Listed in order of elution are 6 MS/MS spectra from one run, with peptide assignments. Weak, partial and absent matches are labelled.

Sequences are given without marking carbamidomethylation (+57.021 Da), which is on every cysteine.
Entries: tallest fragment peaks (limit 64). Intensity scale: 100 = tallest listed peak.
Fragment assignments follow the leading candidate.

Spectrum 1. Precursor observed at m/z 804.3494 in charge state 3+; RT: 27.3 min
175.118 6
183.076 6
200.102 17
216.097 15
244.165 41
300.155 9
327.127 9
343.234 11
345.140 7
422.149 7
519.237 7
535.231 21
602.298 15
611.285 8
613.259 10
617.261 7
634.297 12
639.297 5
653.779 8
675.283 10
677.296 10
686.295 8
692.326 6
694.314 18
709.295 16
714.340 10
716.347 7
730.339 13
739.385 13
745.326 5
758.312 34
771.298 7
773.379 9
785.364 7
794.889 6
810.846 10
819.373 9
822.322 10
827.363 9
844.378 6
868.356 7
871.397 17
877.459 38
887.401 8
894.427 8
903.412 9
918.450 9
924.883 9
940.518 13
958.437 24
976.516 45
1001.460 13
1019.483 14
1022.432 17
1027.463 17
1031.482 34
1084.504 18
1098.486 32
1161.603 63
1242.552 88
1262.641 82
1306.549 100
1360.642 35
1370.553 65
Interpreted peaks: 175.118 y_1, 822.322 y_6, 1022.432 y_8, 1370.553 y_12, 200.102 b_2, 1242.552 b_12, 1306.549 y_12-CH4SO, 183.076 b_2-NH3
Proposed sequence: AQADLIDWQGSGM[+15.9949]SIM[+31.9898]EMSHR, 0.20 / AQADLIDWQGSGM[+15.9949]SIMEM[+31.9898]SHR, 0.20 / other, 0.60
Too few site-determining ions to place the modification firmly.

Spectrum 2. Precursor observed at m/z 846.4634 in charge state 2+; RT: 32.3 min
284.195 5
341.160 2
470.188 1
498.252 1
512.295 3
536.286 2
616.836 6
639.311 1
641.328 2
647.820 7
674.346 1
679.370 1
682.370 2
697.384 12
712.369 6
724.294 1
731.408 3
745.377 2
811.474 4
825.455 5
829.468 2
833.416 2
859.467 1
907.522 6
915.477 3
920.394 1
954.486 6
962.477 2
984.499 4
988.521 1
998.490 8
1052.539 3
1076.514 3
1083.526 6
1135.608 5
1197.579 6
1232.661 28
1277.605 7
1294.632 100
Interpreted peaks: 512.295 y_4, 641.328 y_5, 712.369 y_6, 825.455 y_7, 954.486 y_8, 1083.526 y_9, 1197.579 y_10, 1294.632 y_11, 647.820 y_11²⁺, 284.195 b_3, 1277.605 y_11-NH3, 639.311 y_11-NH3²⁺, 470.188 internal PNEE
Proposed sequence: LGLIPNEEIAEHSLR at M+1, 0.99
Modified residues: none; Chemical formula: C74H123N21O24; Calculated mass: 1689.9050 Da

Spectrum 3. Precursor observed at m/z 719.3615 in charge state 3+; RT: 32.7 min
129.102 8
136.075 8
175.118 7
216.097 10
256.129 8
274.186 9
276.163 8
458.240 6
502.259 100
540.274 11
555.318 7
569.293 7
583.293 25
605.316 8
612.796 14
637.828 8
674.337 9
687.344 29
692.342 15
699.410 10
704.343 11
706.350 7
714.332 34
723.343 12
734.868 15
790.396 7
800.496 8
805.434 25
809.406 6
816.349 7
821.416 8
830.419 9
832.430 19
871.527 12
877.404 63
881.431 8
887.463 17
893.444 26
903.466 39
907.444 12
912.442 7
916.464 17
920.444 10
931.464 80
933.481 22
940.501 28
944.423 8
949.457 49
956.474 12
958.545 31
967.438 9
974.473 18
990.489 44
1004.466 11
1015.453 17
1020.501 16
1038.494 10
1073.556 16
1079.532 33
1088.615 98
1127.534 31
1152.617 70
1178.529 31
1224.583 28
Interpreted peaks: 175.118 y_1, 276.163 y_2, 502.259 y_4, 714.332 y_6, 877.404 y_7, 990.489 y_8, 1127.534 y_9, 1224.583 y_10, 612.796 y_10²⁺, 734.868 y_12²⁺, 687.344 b_6, 931.464 b_8, 583.293 b_10²⁺, 903.466 a_8, 723.343 internal PHIYPD, 136.075 Imm-Y
Proposed sequence: KALQDMPFPHIYPDPETR at M+1, 0.99
Modified residues: none; Chemical formula: C98H147N25O28S; Calculated mass: 2154.0568 Da

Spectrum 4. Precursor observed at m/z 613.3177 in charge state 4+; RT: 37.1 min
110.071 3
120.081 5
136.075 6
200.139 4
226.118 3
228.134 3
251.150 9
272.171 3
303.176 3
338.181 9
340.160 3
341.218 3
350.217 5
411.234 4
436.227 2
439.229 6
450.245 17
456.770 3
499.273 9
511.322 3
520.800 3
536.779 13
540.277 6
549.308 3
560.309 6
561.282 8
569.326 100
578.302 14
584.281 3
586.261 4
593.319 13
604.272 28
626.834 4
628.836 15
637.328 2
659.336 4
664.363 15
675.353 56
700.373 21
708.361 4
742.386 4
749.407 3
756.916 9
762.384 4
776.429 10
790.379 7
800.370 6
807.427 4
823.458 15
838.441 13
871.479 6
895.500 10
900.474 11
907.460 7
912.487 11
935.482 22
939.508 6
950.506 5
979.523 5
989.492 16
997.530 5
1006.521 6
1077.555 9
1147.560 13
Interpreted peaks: 303.176 y_3, 450.245 y_4, 578.302 y_5, 675.353 y_6, 338.181 y_6²⁺, 790.379 y_7, 907.460 y_17²⁺, 251.150 b_2, 350.217 b_3, 637.328 b_6, 708.361 b_7, 807.427 b_8, 935.482 b_9, 536.779 b_10²⁺, 593.319 b_11²⁺, 628.836 b_12²⁺, 664.363 b_13²⁺, 749.407 b_15²⁺, 561.282 y_5-NH3, 436.227 internal AVQH, 110.071 Imm-H, 120.081 Imm-F, 136.075 Imm-Y
Proposed sequence: LHVTDAAVQHLAAIGYDPQFGAR, 0.99
Modified residues: none; Chemical formula: C110H168N32O32; Calculated mass: 2449.2502 Da

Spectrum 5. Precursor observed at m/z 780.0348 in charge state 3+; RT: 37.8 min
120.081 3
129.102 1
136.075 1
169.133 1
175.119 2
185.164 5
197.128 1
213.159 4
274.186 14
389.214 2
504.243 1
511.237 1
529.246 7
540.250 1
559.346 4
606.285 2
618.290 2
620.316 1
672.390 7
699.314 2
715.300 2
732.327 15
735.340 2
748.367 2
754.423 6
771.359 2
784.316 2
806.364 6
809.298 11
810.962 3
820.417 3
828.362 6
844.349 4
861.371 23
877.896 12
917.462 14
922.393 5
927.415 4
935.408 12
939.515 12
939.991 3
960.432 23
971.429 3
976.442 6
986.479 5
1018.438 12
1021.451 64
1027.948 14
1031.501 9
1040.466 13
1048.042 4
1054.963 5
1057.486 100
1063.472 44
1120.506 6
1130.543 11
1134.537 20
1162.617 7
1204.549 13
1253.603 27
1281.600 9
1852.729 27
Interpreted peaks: 175.119 y_1, 274.186 y_2, 389.214 y_3, 504.243 y_4, 618.290 y_5, 732.327 y_6, 861.371 y_7, 960.432 y_8, 1057.486 y_9, 529.246 y_9²⁺, 1204.549 y_10, 828.362 y_14²⁺, 877.896 y_15²⁺, 935.408 y_16²⁺, 1027.948 y_18²⁺, 1063.472 y_19²⁺, 213.159 b_2, 1021.451 b_10, 1134.537 b_11, 1281.600 b_12, 715.300 y_6-NH3, 844.349 y_7-NH3, 1040.466 y_9-NH3, 1054.963 y_19-NH3²⁺, 185.164 a_2, 1253.603 a_12, 169.133 internal PV-CO, 197.128 internal PV, 120.081 Imm-F
Proposed sequence: VLANADVSNDLFPVENNDDVR with a sodium ion in place of a proton (+21.982 Da); the site is not settled, 0.90

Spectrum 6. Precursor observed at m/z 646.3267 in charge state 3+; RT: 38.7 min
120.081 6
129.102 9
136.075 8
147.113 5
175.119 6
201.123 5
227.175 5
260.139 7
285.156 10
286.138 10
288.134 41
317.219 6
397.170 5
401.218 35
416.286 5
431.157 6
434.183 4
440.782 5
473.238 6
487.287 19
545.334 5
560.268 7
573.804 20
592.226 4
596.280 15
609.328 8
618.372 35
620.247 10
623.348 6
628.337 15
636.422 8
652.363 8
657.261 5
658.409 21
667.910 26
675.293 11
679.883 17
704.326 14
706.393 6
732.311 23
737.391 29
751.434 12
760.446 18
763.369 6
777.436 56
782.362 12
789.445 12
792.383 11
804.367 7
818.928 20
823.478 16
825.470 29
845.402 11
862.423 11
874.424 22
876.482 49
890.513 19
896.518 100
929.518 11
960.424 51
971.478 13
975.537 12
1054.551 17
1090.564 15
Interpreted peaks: 147.113 y_1, 317.219 y_3, 416.286 y_4, 545.334 y_5, 658.409 y_6, 789.445 y_7, 876.482 y_8, 975.537 y_9, 1090.564 y_10, 473.238 b_5, 560.268 b_6, 675.293 b_7, 732.311 b_8, 845.402 b_9, 960.424 b_10, 129.102 y_1-H2O, 286.138 internal DGI
Proposed sequence: KDASASDGIDVSMLEVAVK at M+2, 0.99
Modified residues: none; Chemical formula: C81H139N21O31S; Calculated mass: 1933.9667 Da

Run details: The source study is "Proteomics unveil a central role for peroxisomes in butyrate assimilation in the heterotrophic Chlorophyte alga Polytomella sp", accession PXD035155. The sample under study is from Polytomella sp. SAG 198.80. Conditions of this sample: strain: SAG 198.80; material: cells; medium: HBP medium with butyrate (1 gC/L); time: exponential growth phase. Protein cleavage by trypsin. Instrument of acquisition: Q Exactive HF.